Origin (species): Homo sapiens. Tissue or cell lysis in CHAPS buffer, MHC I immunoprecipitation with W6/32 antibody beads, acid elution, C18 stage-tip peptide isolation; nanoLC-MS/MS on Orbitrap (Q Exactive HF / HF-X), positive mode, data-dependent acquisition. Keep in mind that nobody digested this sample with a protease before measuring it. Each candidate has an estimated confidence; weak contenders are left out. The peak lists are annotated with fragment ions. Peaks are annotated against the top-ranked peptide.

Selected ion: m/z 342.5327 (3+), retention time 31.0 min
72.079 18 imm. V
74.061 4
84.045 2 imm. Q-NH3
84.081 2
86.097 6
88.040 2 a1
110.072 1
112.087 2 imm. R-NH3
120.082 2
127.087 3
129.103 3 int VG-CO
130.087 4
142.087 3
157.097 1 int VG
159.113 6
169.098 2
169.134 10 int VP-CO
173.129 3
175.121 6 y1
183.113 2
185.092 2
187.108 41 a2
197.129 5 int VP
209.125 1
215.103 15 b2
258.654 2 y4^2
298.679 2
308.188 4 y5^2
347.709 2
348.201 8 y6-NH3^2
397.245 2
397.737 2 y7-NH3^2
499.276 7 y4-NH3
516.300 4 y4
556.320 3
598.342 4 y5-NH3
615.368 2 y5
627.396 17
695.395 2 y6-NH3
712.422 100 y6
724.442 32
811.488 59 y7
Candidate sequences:
#1 DVVPVGQRR, secure
Precursor mass error: -1.5 ppm
Bond coverage: 5 of 8
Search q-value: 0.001
Protein: Integral membrane protein 2B (ITM2B, Q9Y287)
Observed mass: 1024.576 Da
Order taken from the database: D1-V2, G6-R8